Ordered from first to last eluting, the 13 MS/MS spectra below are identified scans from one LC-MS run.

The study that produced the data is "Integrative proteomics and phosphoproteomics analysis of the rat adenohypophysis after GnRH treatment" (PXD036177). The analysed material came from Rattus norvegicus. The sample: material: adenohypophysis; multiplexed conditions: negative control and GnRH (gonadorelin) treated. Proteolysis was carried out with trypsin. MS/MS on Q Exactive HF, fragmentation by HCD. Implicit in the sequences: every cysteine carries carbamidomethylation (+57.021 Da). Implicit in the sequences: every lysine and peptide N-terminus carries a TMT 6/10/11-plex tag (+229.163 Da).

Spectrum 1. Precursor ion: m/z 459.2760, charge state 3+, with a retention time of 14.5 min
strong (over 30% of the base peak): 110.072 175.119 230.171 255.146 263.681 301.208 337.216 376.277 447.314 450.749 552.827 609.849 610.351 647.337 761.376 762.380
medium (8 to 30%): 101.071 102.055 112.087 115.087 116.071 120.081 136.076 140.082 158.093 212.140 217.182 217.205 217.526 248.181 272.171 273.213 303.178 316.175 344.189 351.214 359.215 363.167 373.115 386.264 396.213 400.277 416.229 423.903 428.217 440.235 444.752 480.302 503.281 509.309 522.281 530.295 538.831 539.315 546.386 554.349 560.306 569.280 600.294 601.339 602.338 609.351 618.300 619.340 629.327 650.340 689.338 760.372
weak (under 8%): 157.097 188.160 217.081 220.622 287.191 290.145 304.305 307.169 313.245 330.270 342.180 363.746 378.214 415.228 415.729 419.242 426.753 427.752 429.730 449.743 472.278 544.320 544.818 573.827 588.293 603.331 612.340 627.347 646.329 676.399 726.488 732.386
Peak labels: y1 +R at 175.119, y2 +P at 272.171, y4 +PK at 726.488, y4^2+ at 363.746, y6^2+ +YQ at 509.309, b1 +E at 359.215, b2 +Y at 522.281, b3 +Q at 650.340, b5^2+ +PK at 552.827, y1-17 at 158.093, y2-17 at 255.146, b5-17^2+ at 544.320, imm. Q at 101.071, imm. E at 102.055, imm. R-17 at 112.087, imm. Y at 136.076, whole tag at 230.171, b5-17^2+ 13C at 544.818
Shortlist:
1. EYQPKPR, probability 95%
Modified residues: only the fixed ones
Molecular formula: C57[13C]8H104N14[15N]2O16
Stretches of unproven order: P4-K5

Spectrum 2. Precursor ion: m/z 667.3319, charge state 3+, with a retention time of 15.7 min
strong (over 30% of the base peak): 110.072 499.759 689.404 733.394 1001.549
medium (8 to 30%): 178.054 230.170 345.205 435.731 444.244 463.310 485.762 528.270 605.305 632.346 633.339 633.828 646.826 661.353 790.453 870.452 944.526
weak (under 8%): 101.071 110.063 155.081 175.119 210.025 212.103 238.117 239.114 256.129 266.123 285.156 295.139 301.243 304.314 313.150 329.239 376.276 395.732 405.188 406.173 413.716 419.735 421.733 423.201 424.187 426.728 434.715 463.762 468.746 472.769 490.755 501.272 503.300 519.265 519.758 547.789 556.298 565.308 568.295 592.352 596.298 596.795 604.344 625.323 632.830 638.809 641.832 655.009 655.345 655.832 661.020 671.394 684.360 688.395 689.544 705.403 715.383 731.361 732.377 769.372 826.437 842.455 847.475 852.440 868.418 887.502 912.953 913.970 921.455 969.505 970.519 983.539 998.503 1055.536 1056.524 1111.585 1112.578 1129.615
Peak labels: y1 +R at 175.119, y4 +QHQ at 568.295, y5 +Y at 731.361, y6 +H at 868.418, y6^2+ at 434.715, b6^2+ at 419.735, b7 +M at 969.505, imm. Q at 101.071, imm. H at 110.072, whole tag at 230.170
Shortlist:
1. LAHSAEMYHYQHQR, probability 90%
Modified residues: only the fixed ones
Molecular formula: C85[13C]4H131N26[15N]O24S
Stretches of unproven order: L1-E6, Q11-Q13
Probable co-eluting peptide: VSSETHQGPGTPESK, 3+, precursor 667.02. Ions: y1 at 376.276, y2 at 463.310, b3 at 503.300, y3 at 592.352, b4 at 632.346, y4 at 689.404, b5 at 733.394, y5 at 790.453, y6 at 847.475, b6 at 870.452, y7 at 944.526, y8 at 1001.549, b8 at 1055.536

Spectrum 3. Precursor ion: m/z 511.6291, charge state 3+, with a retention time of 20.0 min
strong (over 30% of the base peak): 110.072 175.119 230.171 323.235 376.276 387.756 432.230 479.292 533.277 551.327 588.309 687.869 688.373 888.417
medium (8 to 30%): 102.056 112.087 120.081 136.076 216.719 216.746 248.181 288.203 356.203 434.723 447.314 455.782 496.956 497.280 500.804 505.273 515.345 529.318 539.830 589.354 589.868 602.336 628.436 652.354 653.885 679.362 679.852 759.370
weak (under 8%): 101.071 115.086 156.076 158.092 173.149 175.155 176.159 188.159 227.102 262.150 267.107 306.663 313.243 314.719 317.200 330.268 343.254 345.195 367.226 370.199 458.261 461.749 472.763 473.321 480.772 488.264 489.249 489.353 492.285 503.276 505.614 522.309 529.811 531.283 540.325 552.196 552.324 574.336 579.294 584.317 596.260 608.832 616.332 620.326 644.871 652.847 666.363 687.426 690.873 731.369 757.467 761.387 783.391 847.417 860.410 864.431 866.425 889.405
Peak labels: y1 +K at 376.276, y3^2+ +LR at 323.235, y4^2+ +E at 387.756, y6^2+ +PE at 500.804, y7^2+ +T at 551.327, b1 +S at 317.200, b2 +D at 432.230, b3 +T at 533.277, b5 +PE at 759.370, b6 +E at 888.417, y3-17 at 628.436, y3-17^2+ at 314.719, imm. E at 102.056, imm. R-17 at 112.087, whole tag at 230.171
Shortlist:
1. SDTPEELRK, probability 99%
Modified residues: only the fixed ones
Molecular formula: C60[13C]8H115N15[15N]2O22
Stretches of unproven order: P4-E5, L7-R8

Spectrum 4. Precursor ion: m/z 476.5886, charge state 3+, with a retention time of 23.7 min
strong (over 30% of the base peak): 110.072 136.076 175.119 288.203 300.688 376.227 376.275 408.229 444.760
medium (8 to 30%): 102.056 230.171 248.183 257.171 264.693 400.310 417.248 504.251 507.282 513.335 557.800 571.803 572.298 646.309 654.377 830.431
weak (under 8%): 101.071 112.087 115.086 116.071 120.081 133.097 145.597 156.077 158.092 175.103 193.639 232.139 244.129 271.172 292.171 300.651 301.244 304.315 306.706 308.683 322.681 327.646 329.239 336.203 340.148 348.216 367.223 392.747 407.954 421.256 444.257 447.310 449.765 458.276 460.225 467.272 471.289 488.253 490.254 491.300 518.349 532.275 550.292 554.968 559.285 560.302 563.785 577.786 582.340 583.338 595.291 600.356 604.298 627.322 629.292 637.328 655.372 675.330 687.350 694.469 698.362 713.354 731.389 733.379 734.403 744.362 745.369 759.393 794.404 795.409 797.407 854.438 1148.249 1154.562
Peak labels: y1 +R at 175.119, y3 +FV at 421.256, y4 +E at 550.292, y5 +Y at 713.354, b1^2+ +R at 193.639, b3^2+ +EE at 322.681, b6^2+ +AYE at 504.251, b7 +F at 1154.562, b7^2+ at 577.786, b8^2+ +V at 627.322, y1-17 at 158.092, b4-17 at 698.362, imm. E at 102.056, imm. R-17 at 112.087, imm. F at 120.081, imm. Y at 136.076, whole tag at 230.171
Shortlist:
1. REEAYEFVR, probability 90%
Modified residues: only the fixed ones
Molecular formula: C61[13C]4H99N16[15N]O19
Stretches of unproven order: none

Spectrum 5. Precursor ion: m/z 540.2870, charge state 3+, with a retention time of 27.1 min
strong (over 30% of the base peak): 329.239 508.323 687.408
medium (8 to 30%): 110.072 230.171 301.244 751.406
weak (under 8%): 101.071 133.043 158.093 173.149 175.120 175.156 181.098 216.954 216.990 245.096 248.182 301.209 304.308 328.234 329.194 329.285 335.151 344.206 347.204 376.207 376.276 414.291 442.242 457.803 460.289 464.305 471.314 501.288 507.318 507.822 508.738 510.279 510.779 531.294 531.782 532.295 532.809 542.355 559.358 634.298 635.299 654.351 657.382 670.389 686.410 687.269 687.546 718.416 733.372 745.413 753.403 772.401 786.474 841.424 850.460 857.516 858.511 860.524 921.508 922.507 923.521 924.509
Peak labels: y1 +R at 175.120, y3 +TA at 347.204, y4 +I at 460.289, y5 +V at 559.358, y6 +Q at 687.408, y6^2+ at 344.206, b1 +A at 301.209, b2 +I at 414.291, b3 +Q at 542.355, b4 +D at 657.382, b5 +D at 772.401, y1-17 at 158.093, y3-18 at 329.194, y6-17 at 670.389, imm. Q at 101.071, imm. C(cam) at 133.043, whole tag at 230.171
Shortlist:
1. AIQDDCQVITAR, probability 99%
Modified residues: only the fixed ones
Molecular formula: C64[13C]4H116N19[15N]O23S
Stretches of unproven order: T10-A11
Probable co-eluting peptide: SPSPFHVVAECR, 3+, precursor 538.95. Ions: y2 at 335.151, b3 at 501.288, y5 at 634.298, y6 at 733.372, b5 at 745.413

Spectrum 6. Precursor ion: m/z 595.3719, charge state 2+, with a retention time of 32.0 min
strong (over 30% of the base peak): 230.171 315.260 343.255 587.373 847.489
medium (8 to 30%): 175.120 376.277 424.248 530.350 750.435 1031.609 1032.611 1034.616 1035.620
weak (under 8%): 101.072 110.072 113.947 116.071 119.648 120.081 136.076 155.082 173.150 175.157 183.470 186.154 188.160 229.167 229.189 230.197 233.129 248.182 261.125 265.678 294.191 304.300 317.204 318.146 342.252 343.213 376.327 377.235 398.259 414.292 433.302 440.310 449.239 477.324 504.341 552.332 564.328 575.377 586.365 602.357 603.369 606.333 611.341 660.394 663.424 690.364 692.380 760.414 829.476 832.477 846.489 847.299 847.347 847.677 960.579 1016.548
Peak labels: y1 +K at 376.277, y2 +G at 433.302, y3 +P at 530.350, y4 +G at 587.373, y4^2+ at 294.191, y5 +Y at 750.435, y6 +P at 847.489, y6^2+ at 424.248, b1 +L at 343.255, b2 +P at 440.310, b3 +Y at 603.369, b4 +G at 660.394, a1 at 315.260, a3 at 575.377, precursor-18^2+ at 586.365, internal GP at 155.082, internal PY-28 at 233.129, internal PY at 261.125, internal PYG at 318.146, imm. Y at 136.076, whole tag at 230.171
Shortlist:
1. LPYGPGK, probability 99%
Modified residues: only the fixed ones
Molecular formula: C51[13C]8H94N10[15N]2O13
Stretches of unproven order: none

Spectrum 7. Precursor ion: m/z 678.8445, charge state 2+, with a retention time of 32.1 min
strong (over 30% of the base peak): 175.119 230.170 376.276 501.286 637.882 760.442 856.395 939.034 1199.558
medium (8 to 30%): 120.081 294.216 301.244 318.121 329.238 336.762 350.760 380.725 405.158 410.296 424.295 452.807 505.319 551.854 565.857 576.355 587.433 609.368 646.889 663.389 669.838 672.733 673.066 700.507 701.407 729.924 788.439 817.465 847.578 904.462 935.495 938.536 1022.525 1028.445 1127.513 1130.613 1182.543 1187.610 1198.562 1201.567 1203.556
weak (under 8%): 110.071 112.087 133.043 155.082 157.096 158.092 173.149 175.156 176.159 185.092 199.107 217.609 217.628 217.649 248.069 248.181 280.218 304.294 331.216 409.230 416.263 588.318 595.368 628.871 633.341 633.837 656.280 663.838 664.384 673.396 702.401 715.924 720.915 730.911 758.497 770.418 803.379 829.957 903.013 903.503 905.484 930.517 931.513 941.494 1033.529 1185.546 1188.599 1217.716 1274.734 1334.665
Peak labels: y1 +R at 175.119, y5 at 656.280, y7 +SL at 856.395, y9 +GD at 1028.445, b1 +V at 329.238, b3 +GD at 501.286, b4 +S at 588.318, b5 +L at 701.407, b6 +S at 788.439, b7 +F at 935.495, b8 +S at 1022.525, y1-17 at 158.092, y2-17 at 318.121, y3-17 at 405.158, b6-18 at 770.418, a1 at 301.244, a6 at 760.442, precursor-18^2+ at 669.838, imm. R-17 at 112.087, imm. F at 120.081, imm. C(cam) at 133.043, whole tag at 230.170
Shortlist:
1. VGDSLSFSCR, probability 99%
Modified residues: only the fixed ones
Molecular formula: C54[13C]4H94N15[15N]O19S
Stretches of unproven order: G2-D3

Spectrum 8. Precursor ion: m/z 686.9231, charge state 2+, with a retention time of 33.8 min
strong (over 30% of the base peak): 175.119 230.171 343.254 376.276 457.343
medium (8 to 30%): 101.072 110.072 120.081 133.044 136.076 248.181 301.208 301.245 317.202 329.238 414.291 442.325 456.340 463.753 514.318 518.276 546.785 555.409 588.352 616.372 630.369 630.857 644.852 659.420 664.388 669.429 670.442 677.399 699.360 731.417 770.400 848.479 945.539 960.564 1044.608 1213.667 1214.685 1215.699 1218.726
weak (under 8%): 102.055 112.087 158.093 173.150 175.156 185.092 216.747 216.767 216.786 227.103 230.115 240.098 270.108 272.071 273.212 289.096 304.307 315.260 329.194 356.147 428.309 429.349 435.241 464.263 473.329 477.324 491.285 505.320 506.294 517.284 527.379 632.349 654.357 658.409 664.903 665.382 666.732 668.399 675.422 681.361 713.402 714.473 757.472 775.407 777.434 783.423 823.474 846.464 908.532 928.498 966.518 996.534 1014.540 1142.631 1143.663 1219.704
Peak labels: y1 +R at 175.119, y5 at 616.372, y7 +TE at 846.464, y8 +V at 945.539, y9 +V at 1044.608, b1 +V at 329.238, b2 +V at 428.309, b3 +V at 527.379, b5 +TE at 757.472, y1-17 at 158.093, y8-17 at 928.498, y8-18^2+ at 464.263, a1 at 301.245, imm. Q at 101.072, imm. E at 102.055, imm. R-17 at 112.087, whole tag at 230.171
Shortlist:
1. VVVTETQVIR, probability 90%
Modified residues: only the fixed ones
Molecular formula: C58[13C]4H110N15[15N]O18
Stretches of unproven order: T4-E5, T6-I9

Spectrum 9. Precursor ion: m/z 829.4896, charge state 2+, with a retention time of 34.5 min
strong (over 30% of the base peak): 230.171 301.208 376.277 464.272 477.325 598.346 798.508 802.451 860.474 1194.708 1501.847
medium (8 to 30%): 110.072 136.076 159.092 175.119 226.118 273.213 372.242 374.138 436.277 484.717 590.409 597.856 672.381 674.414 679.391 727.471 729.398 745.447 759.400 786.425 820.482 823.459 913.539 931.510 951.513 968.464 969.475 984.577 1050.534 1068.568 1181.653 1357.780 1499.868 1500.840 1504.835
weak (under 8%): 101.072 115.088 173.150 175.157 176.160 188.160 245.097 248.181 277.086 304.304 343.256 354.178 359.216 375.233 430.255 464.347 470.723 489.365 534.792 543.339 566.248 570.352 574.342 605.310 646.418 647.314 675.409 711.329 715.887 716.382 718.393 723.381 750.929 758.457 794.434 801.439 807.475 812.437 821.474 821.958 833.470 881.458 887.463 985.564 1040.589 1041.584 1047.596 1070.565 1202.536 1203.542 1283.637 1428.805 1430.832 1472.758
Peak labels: y1 +K at 376.277, y2 +T at 477.325, y3 +L at 590.409, y4 +H at 727.471, y5 +A at 798.508, y6 +D at 913.539, y7 +A at 984.577, y9 +PL at 1194.708, y9^2+ at 597.856, y10 +Y at 1357.780, y10^2+ at 679.391, b1 +A at 301.208, b2 +Y at 464.272, b4 +PL at 674.414, b5 +A at 745.447, b6 +D at 860.474, b7 +A at 931.510, b8 +H at 1068.568, b8^2+ at 534.792, b9 +L at 1181.653, a1 at 273.213, a2 at 436.277, a4 at 646.418, precursor-18^2+ at 820.482, internal PLADAH at 605.310, imm. H at 110.072, imm. Y at 136.076, whole tag at 230.171
Shortlist:
1. AYPLADAHLTK, probability 99%
Modified residues: only the fixed ones
Molecular formula: C71[13C]8H126N16[15N]2O20
Stretches of unproven order: P3-L4

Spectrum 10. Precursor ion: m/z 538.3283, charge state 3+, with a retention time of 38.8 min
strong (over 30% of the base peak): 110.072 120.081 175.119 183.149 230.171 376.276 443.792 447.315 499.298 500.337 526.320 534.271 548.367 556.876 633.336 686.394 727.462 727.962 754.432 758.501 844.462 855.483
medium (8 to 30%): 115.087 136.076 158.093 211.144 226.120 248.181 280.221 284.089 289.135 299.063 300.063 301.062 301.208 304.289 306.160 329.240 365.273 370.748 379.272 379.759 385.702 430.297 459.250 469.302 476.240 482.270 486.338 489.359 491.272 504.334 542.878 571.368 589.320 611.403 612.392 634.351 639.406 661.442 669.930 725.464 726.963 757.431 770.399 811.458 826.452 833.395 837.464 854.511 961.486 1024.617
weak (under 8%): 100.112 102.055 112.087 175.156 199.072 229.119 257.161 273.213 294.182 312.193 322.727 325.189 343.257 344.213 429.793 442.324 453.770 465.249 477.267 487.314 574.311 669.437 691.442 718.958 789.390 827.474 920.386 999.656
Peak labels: y1 +K at 376.276, y2 +A at 447.315, y3 +T at 548.367, y4 +L at 661.442, y5 +P at 758.501, y5^2+ at 379.759, b1 +A at 301.208, b3 +PA at 469.302, b4 +G at 526.320, b5 +I at 639.406, b6 +D at 754.432, b7 +T at 855.483, y5-18^2+ at 370.748, b7-18 at 837.464, a1 at 273.213, internal PAG at 226.120, internal TPL-18 at 294.182, internal TPL at 312.193, whole tag at 230.171
Shortlist:
1. APAGIDTPLTAK, probability 99%
Modified residues: only the fixed ones
Molecular formula: C67[13C]8H127N15[15N]2O21
Stretches of unproven order: P2-A3
Probable co-eluting peptide: VLEDASHVVEMR, 3+, precursor 538.62. Ions: y1 at 175.119, y2 at 306.160, b2 at 442.324, y4 at 534.271, b3 at 571.368, b4 at 686.394, b5 at 757.431, y6 at 770.399, b6 at 844.462

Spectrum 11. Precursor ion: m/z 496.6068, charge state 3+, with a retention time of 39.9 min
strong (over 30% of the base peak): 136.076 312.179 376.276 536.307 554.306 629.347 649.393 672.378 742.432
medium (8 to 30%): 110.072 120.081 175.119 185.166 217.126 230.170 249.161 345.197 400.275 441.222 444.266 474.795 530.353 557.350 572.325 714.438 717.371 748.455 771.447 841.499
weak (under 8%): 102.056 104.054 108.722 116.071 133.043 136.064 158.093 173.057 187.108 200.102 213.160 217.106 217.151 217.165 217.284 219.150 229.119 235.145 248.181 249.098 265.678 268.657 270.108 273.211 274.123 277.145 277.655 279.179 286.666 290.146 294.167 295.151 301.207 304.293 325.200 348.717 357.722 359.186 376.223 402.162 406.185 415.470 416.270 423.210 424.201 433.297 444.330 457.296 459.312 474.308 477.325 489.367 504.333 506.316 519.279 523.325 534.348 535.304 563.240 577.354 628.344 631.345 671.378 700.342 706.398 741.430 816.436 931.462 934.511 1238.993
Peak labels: y1 +R at 175.119, y2 +H at 312.179, y3 +E at 441.222, y4 +I at 554.306, y4^2+ at 277.655, y5 +Y at 717.371, y5^2+ at 359.186, y6 +V at 816.436, y7 +D at 931.462, b1 +D at 345.197, b2 +V at 444.266, b3 +L at 557.350, b4 +D at 672.378, b5 +V at 771.447, b6 +Y at 934.511, y1-17 at 158.093, y2-18 at 294.167, y2-17 at 295.151, y3-18 at 423.210, y5-17 at 700.342, a2 at 416.270, internal VL-28 at 185.166, internal VL at 213.160, internal LD at 229.119, internal VYI at 376.223, imm. E at 102.056, imm. H at 110.072, imm. Y at 136.076, whole tag at 230.170
Shortlist:
1. DVLDVYIEHR, probability 99%
Modified residues: only the fixed ones
Molecular formula: C64[13C]4H107N16[15N]O20
Stretches of unproven order: none
Probable co-eluting peptide: AVGDGIVLCK, 3+, precursor 497.30. Ions: y1 at 376.276, b2 at 400.275, b3 at 457.296, y2 at 536.307, b4 at 572.325, b5 at 629.347, y3 at 649.393, b6 at 742.432, y4 at 748.455, b7 at 841.499

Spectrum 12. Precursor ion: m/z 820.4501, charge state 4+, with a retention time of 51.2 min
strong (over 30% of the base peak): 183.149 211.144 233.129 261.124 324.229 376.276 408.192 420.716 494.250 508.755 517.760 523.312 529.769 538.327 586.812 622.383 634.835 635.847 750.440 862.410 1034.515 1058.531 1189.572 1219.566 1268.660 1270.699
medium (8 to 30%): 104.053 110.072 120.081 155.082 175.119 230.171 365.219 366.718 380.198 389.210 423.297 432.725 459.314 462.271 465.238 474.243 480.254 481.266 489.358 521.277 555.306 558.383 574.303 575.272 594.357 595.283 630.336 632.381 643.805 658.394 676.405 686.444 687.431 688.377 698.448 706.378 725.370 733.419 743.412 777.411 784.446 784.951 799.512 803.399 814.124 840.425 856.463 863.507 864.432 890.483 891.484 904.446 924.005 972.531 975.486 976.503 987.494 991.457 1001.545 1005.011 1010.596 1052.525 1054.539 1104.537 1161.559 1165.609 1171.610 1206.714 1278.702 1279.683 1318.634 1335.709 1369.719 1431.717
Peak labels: y1 +R at 175.119, y6 at 688.377, y7 +D at 803.399, y8 +T at 904.446, y9 +A at 975.486, y11 +PV at 1171.610, y12 +P at 1268.660, y12^2+ at 634.835, y13 +T at 1369.719, y18^2+ at 924.005, y19^2+ +P at 972.531, b5 at 706.378, b6 +A at 777.411, b7 +S at 864.432, b9 +TS at 1052.525, b10 +L at 1165.609, b11 +L at 1278.702, b12 +G at 1335.709, b9-18 at 1034.515, imm. F at 120.081, whole tag at 230.171
Shortlist:
1. NFSGAASTSLLGPPPGLLTPPVATDLSQNAR, probability 99%
Modified residues: only the fixed ones
Molecular formula: C142[13C]4H237N38[15N]O46
Stretches of unproven order: N1-A5, T8-S9, P14-L18, P21-V22, L26-A30
Probable co-eluting peptide: HNIMDFAMPYFIQVM[Oxidation]K, 3+, precursor 820.43. Ions: y1 at 376.276, y2 at 523.312, b3 at 594.357, y3 at 622.383, y4 at 750.440, b5 at 840.425, b6 at 987.494, y6 at 1010.596, b7 at 1058.531, b8 at 1189.572

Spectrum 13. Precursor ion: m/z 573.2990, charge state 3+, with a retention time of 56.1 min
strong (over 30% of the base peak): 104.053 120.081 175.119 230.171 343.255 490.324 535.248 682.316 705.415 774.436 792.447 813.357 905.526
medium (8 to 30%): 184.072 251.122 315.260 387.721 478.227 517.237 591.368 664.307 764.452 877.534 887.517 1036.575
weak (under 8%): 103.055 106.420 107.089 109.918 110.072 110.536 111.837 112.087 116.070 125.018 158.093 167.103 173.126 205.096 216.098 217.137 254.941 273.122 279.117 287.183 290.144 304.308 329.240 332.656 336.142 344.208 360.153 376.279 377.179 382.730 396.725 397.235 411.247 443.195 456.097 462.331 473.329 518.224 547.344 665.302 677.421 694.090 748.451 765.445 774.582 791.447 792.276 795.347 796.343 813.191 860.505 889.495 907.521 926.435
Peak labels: y1 +R at 175.119, y2 +D at 290.144, y3 +S at 377.179, y4 +T at 478.227, y5 +G at 535.248, y6 +F at 682.316, y7 +M at 813.357, y8 +L at 926.435, b1 +I at 343.255, b2 +F at 490.324, b3 +T at 591.368, b4 +N at 705.415, b5 +S at 792.447, b6 +L at 905.526, b7 +M at 1036.575, y1-17 at 158.093, y2-17 at 273.122, y3-17 at 360.153, y5-18 at 517.237, y5-17 at 518.224, y6-18 at 664.307, y6-18^2+ at 332.656, y7-18 at 795.347, b5-18 at 774.436, b6-18 at 887.517, a1 at 315.260, a2 at 462.331, a4 at 677.421, a5 at 764.452, a6 at 877.534, internal FG at 205.096, internal TN at 216.098, internal MF-28 at 251.122, internal MF at 279.117, imm. M at 104.053, imm. R-17 at 112.087, imm. F at 120.081, whole tag at 230.171
Shortlist:
1. IFTNSLMFGTSDR, probability 99%
Modified residues: only the fixed ones
Molecular formula: C73[13C]4H121N18[15N]O23S
Stretches of unproven order: none